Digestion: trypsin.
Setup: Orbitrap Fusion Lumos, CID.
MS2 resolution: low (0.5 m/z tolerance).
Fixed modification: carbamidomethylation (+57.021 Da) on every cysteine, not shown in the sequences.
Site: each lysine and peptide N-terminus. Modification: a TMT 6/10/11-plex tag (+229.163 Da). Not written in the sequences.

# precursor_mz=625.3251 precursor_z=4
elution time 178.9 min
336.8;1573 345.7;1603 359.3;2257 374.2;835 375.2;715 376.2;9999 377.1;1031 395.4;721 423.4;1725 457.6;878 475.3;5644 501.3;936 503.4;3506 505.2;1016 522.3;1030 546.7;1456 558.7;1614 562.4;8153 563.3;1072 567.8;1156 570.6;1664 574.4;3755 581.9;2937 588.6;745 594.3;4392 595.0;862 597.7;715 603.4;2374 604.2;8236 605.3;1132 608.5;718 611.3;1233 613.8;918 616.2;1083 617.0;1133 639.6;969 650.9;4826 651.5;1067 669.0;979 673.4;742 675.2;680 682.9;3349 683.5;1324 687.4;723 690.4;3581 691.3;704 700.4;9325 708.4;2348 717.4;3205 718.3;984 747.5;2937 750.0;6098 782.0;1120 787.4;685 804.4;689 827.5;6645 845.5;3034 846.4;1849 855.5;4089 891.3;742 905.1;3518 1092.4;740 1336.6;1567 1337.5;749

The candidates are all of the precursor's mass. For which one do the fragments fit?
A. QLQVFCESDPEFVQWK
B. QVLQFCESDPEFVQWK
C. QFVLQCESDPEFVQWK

Pick C, QFVLQCESDPEFVQWK.

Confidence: confident, 99%
Ion assignments: 345.7 y3++, 359.3 y1-NH3 or b4++, 376.2 y1, 377.1 y1 isotope, 395.4 y4++, 423.4 b5++, 503.4 b6++, 505.2 b2, 562.4 y2, 563.3 y2 isotope, 567.8 b7++, 581.9 y7++, 604.2 b3, 605.3 b3 isotope, 611.3 b8++, 639.6 y8++, 669.0 b9++, 673.4 y3-NH3, 682.9 y9++, 690.4 y3, 691.3 y3 isotope, 708.4 b10-H2O++, 717.4 b4 or b10++, 747.5 y10++, 782.0 b11++, 827.5 y11++, 845.5 b5, 846.4 b5 isotope, 855.5 b12++, 891.3 y12++, 905.1 b13++, 1336.6 b9, 1337.5 b9 isotope